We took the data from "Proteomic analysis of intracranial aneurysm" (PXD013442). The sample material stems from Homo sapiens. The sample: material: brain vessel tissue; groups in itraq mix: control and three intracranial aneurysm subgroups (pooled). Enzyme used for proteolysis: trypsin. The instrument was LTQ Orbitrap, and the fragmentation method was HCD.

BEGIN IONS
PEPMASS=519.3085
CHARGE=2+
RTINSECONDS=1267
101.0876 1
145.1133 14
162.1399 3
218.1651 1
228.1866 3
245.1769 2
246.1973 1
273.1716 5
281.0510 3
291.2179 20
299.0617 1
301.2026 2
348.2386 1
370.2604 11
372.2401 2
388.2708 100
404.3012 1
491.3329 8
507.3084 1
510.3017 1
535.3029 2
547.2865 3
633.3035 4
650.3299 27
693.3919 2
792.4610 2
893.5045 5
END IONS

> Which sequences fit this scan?
[iTRAQ4plex]-TVSDSIK[iTRAQ4plex] (confidence 99%)

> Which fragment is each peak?
y_1: 291.2179
y_2: 404.3012
y_3: 491.3329
y_5: 693.3919
y_6: 792.4610
b_4: 547.2865
a_1: 218.1651
precursor-H2O++: 510.3017

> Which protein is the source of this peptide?
Talin-1 (TLN1, Q9Y490), residues 1639 to 1645; number of other genes with the same peptide: 1.

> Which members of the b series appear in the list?
b4.